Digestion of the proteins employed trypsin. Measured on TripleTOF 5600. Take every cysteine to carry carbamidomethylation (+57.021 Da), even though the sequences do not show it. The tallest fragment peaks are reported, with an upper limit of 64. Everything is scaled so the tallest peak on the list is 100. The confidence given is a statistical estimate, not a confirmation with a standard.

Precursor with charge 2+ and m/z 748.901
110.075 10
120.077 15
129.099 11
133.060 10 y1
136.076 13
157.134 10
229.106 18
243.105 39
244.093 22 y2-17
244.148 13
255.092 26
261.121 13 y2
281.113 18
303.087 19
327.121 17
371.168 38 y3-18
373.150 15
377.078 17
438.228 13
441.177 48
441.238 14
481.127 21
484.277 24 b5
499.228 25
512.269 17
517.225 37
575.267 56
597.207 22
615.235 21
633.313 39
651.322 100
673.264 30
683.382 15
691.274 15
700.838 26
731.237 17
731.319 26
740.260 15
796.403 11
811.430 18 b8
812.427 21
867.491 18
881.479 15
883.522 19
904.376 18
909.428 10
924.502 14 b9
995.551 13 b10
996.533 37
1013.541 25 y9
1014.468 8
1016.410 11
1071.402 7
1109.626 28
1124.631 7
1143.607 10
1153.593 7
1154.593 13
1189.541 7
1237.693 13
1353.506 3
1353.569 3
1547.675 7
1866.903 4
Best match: IGALEPTELAIQQN, 90%
Mods: none
Formula: C65H109N17O23
Theoretical neutral mass: 1495.7882 Da
Explained intensity: 14%
Measured neutral mass: 1495.787 Da
Peptide ends: one end was not made by the enzyme
Residues whose order the peaks leave open: I1-E5, P6-E8, I11-Q12